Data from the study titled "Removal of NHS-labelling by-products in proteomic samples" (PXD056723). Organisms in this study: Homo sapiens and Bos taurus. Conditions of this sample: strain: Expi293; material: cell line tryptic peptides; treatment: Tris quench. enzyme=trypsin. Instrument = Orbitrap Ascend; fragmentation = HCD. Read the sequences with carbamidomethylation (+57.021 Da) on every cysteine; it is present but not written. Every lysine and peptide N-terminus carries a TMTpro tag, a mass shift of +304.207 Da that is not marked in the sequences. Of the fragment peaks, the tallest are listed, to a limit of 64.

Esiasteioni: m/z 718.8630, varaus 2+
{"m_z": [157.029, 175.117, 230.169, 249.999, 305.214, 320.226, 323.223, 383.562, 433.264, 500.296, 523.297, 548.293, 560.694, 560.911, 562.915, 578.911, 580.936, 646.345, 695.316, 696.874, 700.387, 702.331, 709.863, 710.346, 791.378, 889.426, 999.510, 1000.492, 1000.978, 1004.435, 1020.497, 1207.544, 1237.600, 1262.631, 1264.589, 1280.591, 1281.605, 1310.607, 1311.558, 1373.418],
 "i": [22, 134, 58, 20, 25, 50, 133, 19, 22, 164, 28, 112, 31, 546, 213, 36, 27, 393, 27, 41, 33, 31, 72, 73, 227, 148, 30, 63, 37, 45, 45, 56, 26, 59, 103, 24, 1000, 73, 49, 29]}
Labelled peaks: 175.117: y1 +R, 646.345: y6, 889.426: y8 +QD, 433.264: b1 +Q, 548.293: b2 +D, 791.378: b4 +QD, 709.863: prec-H2O^2, 710.346: prec-NH3^2
Putative IDs: {"QDQDAGTIER": "highly likely, 90%"}
Mods: only the fixed ones | Chemical formula: C52[13C]7H98N16[15N]2O23 | Bond coverage: 4 of 9 | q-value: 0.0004 | Source protein: DNA-directed RNA polymerase, mitochondrial (POLRMT, O00411) | Protein positions: 309-318 | Residues whose order the peaks leave open: Q3-D4, A5-E9